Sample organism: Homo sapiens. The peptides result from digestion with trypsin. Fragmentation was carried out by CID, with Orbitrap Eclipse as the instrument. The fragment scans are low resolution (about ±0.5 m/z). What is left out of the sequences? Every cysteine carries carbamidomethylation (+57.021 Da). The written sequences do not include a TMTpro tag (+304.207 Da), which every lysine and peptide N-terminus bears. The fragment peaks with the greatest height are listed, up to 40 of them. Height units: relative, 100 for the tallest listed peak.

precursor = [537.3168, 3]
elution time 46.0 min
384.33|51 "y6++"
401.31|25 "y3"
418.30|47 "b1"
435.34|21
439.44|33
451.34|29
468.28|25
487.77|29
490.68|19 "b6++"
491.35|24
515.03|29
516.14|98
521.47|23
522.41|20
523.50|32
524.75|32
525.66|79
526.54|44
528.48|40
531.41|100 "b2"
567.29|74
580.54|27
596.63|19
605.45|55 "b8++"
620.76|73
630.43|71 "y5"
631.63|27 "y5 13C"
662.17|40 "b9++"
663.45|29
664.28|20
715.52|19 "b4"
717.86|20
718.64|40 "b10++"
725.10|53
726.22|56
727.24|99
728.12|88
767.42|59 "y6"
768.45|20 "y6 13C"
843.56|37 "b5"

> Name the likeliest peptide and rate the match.
LLPSQHNDIIR - 99%

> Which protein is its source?
Neutral alpha-glucosidase AB (GANAB, Q14697), residues 688 to 698.

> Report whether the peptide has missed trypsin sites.
No missed sites.

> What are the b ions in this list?
b1, b2, b4, b5, b6, b8, b9 and b10.

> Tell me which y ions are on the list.
y3, y5 and y6.